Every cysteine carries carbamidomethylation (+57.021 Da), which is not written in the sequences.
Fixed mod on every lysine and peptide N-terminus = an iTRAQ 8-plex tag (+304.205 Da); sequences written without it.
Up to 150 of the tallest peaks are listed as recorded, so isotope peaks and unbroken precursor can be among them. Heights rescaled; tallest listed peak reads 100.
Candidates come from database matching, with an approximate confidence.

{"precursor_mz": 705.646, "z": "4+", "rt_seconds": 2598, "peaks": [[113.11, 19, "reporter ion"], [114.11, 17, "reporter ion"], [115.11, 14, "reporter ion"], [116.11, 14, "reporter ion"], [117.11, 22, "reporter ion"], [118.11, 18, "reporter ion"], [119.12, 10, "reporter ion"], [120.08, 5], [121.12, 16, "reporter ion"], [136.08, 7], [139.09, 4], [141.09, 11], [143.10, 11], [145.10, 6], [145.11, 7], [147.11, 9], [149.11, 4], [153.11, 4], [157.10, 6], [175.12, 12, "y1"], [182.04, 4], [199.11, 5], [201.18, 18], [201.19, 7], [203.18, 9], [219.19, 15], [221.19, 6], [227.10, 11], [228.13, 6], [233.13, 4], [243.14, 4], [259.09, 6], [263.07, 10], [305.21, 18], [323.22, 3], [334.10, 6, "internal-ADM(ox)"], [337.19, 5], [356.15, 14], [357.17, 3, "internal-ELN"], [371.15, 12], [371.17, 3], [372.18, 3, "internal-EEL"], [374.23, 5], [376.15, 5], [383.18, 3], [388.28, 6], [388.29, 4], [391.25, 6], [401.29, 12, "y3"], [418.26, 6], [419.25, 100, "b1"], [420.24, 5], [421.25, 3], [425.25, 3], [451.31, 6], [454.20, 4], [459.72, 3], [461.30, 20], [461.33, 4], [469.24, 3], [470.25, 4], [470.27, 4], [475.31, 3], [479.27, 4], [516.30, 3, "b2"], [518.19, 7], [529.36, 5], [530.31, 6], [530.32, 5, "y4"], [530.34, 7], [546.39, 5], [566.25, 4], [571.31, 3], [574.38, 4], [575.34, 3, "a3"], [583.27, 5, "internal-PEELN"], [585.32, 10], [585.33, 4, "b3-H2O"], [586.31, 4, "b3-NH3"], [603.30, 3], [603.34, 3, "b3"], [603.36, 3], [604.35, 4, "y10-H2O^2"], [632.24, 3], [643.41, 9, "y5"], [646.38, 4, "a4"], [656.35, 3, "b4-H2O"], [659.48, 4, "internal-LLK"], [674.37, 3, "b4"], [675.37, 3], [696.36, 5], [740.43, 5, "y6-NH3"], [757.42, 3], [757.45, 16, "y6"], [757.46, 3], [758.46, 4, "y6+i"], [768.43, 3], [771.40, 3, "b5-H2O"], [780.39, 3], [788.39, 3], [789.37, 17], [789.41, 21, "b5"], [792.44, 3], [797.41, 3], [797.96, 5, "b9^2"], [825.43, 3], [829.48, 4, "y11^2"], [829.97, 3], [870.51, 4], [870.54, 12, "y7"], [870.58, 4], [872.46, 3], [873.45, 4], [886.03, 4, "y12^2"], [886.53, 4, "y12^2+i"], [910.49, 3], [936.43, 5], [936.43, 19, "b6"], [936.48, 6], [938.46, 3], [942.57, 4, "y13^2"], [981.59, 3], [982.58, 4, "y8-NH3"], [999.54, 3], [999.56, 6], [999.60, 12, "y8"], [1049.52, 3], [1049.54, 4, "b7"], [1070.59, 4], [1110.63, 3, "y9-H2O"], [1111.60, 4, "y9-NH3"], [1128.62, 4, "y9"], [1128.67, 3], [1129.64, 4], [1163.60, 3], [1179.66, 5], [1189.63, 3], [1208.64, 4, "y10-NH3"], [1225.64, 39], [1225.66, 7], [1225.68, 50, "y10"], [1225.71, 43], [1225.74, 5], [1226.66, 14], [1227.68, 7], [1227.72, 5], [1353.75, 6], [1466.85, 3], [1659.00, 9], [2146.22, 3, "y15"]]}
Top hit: NPSADM(ox)LLKPEELNLELIR
Posterior probability: 99%
Other possibilities: none
Theoretical neutral mass: 2818.5724 Da
Explained intensity: 44%
Cleavages seen: 17 of 18
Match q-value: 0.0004
Measured neutral mass: 2818.555 Da
Order not fixed by the main ion series: none

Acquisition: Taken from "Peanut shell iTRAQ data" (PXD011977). The biological source of the sample is Arachis hypogaea. Conditions of this sample: run type: fraction series; material: shell; extract: high-pH reversed-phase peptide fraction; itraq channels: mixed treatment conditions. The peptides come from proteins digested with trypsin. Instrument | TripleTOF 5600.